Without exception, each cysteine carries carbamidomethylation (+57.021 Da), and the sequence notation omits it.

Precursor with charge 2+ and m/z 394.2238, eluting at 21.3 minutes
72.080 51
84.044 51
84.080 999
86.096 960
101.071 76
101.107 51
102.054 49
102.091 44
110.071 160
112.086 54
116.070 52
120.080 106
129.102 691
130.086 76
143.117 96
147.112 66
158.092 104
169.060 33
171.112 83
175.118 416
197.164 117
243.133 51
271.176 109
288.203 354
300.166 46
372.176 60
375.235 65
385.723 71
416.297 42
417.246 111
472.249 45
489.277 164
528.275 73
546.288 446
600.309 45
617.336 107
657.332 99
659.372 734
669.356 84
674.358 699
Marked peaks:
84.044	Imm-Q-NH3
86.096	Imm-L/I
101.071	Imm-Q
112.086	Imm-R-NH3
143.117	a2
158.092	y1-NH3
171.112	b2
175.118	y1
271.176	a3
288.203	y2
300.166	y5-H2O 2+
375.235	y3
472.249	y4-NH3
489.277	y4
600.309	y5-NH3
617.336	y5
657.332	y6-NH3
674.358	y6
First choice: IGQNSLR - very strong
Modifications: none
Precursor error: -2.2 ppm
Intensity explained: 46%
Backbone bonds with an ion: 6 of 6
Observed mass: 786.433 Da

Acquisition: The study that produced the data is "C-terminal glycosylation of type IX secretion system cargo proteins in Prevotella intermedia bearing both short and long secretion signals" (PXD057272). Organism of origin: Prevotella intermedia ATCC 25611 = DSM 20706. Sample conditions: strain: ATCC 25611; medium: brain-heart infusion and tryptic soy broth with hemin, vitamin K and cysteine; time: 24 h growth. The protein sample was treated with trypsin for digestion. The measurements were made on Orbitrap Fusion Lumos.